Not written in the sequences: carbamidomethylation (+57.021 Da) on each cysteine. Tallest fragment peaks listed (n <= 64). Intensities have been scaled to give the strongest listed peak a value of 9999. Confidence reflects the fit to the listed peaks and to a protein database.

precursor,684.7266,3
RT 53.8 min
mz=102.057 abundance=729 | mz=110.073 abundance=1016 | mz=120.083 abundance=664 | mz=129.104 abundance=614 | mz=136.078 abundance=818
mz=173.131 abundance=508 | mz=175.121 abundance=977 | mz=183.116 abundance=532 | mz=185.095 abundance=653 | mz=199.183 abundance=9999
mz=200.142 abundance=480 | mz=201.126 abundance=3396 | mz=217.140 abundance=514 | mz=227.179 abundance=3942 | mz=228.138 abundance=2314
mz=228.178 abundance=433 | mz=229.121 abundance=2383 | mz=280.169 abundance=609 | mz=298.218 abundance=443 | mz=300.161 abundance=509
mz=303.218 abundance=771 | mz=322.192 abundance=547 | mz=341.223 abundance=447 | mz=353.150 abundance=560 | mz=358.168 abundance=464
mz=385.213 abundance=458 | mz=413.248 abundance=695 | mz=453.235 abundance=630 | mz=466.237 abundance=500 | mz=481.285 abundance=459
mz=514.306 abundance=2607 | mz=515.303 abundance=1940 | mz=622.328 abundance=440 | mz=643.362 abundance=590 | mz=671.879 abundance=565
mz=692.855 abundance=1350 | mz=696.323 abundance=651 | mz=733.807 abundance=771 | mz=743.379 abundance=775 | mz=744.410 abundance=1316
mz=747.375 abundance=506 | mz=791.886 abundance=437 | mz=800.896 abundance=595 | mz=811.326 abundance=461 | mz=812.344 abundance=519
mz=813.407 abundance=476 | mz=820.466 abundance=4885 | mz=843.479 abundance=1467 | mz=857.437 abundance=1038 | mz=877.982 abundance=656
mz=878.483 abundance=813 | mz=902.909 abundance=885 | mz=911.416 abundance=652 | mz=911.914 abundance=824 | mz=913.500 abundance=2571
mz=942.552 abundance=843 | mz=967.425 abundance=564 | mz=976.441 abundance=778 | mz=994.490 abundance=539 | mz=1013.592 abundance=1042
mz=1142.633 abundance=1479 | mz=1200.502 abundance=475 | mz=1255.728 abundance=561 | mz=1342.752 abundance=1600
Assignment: LIADPSISIEAVVTQPDRK
How sure: near certain, 99%
Other possibilities: none
PTMs: none
Molecular formula: C90H154N24O30
Monoisotopic mass: 2051.1263 Da
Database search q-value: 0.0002
From protein: Methionyl-tRNA formyltransferase (fmt, A0A1D2JXB8)
Species: Brochothrix thermosphacta
Precursor neutral mass: 2051.158 Da
Residues whose order the peaks leave open: P5-I7, P16-D17, R18-K19
Labelled peaks: 303.218 y2 | 515.303 y4 | 643.362 y5 | 744.410 y6 | 843.479 y7 | 942.552 y8 | 1013.592 y9 | 1142.633 y10 | 1255.728 y11 | 1342.752 y12 | 671.879 y12++ | 820.466 y15++ | 877.982 y16++ | 913.500 y17++ | 227.179 b2 | 298.218 b3 | 413.248 b4 | 129.104 y1-H2O | 199.183 a2 | 173.131 int. SI-CO | 183.116 int. SI-H2O | 185.095 int. PS | 201.126 int. SI | 300.161 int. IAD | 385.213 int. PSIS | 102.057 imm E | 878.483 y16++ 13C

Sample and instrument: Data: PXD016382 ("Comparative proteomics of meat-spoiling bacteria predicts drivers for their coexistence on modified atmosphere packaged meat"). The proteins had been digested by trypsin. Acquired on Q Exactive HF-X with HCD.